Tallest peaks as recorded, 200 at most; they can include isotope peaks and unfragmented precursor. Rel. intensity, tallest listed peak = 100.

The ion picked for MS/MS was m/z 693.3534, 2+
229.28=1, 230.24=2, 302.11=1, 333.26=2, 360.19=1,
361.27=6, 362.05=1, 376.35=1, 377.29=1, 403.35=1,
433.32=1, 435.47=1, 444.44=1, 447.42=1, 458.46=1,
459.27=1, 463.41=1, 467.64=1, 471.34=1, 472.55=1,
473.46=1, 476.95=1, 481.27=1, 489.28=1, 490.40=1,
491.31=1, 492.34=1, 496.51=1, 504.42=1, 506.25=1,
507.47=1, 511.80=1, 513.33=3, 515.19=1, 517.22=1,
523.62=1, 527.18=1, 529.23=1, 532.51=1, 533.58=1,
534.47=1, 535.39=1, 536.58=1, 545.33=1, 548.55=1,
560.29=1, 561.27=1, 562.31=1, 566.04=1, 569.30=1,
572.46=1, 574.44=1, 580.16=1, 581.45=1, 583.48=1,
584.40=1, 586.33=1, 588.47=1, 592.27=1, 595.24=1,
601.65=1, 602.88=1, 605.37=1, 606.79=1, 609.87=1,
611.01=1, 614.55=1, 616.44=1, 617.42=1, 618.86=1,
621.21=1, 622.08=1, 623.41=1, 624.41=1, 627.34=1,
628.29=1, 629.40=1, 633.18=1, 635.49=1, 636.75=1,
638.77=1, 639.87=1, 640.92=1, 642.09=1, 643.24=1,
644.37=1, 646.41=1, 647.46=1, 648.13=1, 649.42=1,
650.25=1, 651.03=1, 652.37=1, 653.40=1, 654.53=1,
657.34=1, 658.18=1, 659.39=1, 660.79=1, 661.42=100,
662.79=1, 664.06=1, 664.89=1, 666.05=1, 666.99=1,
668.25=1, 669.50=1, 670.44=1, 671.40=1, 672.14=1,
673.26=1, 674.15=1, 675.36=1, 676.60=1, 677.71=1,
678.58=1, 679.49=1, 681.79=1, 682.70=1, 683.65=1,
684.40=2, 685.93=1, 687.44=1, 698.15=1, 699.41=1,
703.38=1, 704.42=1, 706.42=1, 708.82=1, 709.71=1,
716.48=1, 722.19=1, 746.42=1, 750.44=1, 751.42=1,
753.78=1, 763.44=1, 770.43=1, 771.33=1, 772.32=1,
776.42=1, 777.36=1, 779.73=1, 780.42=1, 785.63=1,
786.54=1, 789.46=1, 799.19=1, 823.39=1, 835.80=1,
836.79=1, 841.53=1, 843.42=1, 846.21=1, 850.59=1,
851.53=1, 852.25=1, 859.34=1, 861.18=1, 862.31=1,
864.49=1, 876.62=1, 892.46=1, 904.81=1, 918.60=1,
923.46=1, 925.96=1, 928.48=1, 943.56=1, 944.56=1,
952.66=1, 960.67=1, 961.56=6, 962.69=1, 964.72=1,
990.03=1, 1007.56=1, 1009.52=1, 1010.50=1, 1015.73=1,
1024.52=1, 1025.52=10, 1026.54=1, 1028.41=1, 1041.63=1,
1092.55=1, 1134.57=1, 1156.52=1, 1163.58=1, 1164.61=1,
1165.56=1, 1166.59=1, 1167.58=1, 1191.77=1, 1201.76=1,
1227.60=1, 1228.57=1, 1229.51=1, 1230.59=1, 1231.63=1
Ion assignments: 361.27 (b(1)); 513.33 (y(7)^2); 1025.52 (y(7)); 1026.54 (y(7) isotope)
Match: [TMT6plex]-MPSAM[Oxidation]C[Carbamidomethyl]SK[TMT6plex]
Confidence in the match: probable
Competing matches: none found
Elemental formula: C51[13C]8H102N12[15N]2O17S3 | Share of listed intensity explained: 11% | Protein: Rho GTPase-activating protein 30 (ARHGAP30, Q7Z6I6) | Location: 949-956 | Protein's organism: Homo sapiens | Stretches of unproven order: P2-K8

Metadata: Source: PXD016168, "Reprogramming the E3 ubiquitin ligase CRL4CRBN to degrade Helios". Sample source (organism): Homo sapiens. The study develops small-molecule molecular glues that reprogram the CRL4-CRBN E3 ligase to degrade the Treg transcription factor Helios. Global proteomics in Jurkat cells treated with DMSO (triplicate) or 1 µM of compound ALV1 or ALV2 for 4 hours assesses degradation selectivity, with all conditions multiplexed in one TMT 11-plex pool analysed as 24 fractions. The digestion used trypsin. MS/MS on Orbitrap Fusion Lumos, fragmentation by CID. Fragments were measured at unit resolution, so match them within 0.5 m/z.